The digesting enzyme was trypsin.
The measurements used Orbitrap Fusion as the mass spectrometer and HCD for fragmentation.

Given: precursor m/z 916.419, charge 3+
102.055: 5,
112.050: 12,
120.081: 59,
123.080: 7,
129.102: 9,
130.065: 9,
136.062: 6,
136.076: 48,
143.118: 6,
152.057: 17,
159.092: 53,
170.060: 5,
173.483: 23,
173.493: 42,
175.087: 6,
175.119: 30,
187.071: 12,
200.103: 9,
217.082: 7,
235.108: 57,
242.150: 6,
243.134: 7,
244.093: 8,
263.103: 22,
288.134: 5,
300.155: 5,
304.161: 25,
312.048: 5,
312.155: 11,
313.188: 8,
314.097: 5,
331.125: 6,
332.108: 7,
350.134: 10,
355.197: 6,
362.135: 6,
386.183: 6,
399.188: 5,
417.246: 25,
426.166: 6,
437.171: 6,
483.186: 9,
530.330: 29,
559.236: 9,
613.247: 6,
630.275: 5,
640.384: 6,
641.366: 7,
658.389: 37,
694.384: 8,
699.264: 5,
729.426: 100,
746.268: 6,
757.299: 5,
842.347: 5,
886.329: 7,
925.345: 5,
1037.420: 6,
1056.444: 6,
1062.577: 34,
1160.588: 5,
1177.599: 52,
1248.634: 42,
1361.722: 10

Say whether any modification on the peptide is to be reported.
No, nothing to report.

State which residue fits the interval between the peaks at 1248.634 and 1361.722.
The two peaks differ by 113.088; this matches leucine or isoleucine (L/I), residue mass 113.084.

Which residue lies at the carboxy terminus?
R (arginine).

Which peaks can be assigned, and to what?
175.119 = y1 +R | 304.161 = y2 +E | 417.246 = y3 +L | 530.330 = y4 +L | 658.389 = y5 +Q | 729.426 = y6 +A | 1062.577 = y8 +FW | 1177.599 = y9 +D | 1248.634 = y10 +A | 1361.722 = y11 +L | 263.103 = b2 +DF | 426.166 = b3 +Y | 483.186 = b4 +G | 699.264 = b6 +ES | 640.384 = y5-18 | 641.366 = y5-17 | 1037.420 = b10-18 | 235.108 = a2 | 187.071 = int. GE | 200.103 = int. AQ | 217.082 = int. ES | 242.150 = int. QL | 243.134 = int. LE | 244.093 = int. GEG | 300.155 = int. EGL | 313.188 = int. AQL | 314.097 = int. DDT-18 | 331.125 = int. GESG | 332.108 = int. DDT | 350.134 = int. YGE | 386.183 = int. WAQ | 102.055 = imm E | 120.081 = imm F | 136.076 = imm Y | 159.092 = imm W

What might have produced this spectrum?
{"DFYGESGEGLDDTLADFWAQLLER": "99%"}

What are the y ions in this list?
y1, y2, y3, y4, y5, y6, y8, y9, y10 and y11.

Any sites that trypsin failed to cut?
Zero.

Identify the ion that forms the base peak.
mz=729.426; ion=y6; description=the last 6 residues (AQLLER), charge 1+

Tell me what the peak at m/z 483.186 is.
That's b4 at m/z 483.186, in other words the first 4 residues (DFYG), charge 1+.